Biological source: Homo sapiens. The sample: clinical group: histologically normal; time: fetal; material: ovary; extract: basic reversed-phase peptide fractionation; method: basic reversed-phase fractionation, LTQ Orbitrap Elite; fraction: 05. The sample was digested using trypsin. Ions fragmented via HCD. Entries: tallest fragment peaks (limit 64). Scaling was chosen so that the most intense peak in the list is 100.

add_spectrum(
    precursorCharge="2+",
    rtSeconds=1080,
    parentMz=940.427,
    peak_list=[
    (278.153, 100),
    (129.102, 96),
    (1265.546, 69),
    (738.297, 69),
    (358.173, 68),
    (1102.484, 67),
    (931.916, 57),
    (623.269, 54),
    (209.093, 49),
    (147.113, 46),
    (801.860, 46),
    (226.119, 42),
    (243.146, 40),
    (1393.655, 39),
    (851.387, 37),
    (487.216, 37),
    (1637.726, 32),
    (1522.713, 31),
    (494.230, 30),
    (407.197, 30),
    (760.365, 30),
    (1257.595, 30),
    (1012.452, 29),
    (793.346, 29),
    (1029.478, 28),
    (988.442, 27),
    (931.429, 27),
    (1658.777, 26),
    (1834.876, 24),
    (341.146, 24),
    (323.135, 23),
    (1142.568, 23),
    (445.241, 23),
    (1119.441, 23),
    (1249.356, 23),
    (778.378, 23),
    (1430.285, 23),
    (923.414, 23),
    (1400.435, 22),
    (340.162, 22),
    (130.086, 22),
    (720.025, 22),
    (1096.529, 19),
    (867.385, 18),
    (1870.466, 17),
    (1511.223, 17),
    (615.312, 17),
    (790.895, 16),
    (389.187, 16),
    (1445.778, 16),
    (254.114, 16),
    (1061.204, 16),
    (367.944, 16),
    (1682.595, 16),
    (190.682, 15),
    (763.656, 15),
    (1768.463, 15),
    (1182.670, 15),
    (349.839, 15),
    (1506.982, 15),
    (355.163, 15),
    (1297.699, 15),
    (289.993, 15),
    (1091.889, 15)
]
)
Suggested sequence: NKDEKYNHIDESEMK
Probability: 99%
Lower-ranked matches: none in contention
Modifications: none | Chemical formula: C78H122N22O30S | Explained intensity: 70% | Backbone bonds with an ion: 13 of 14
Peak labels: y1-18 at 129.102, y1-17 at 130.086, y1 at 147.113, b2-17 at 226.119, b2 at 243.146, y2 at 278.153, b3-18 at 340.162, b3-17 at 341.146, b3 at 358.173, y3-18 at 389.187, y3 at 407.197, b4 at 487.216, y4 at 494.230, b5 at 615.312, y5 at 623.269, y6 at 738.297, b6-18 at 760.365, b6 at 778.378, b13-17^2 at 793.346, b13^2 at 801.860, y7 at 851.387, b14^2 at 867.385, precursor-18^2 at 931.429, precursor-17^2 at 931.916, y8 at 988.442, b8-17 at 1012.452, b8 at 1029.478, y9 at 1102.484, b9 at 1142.568, b10 at 1257.595, y10 at 1265.546, y11 at 1393.655, y12 at 1522.713, y13 at 1637.726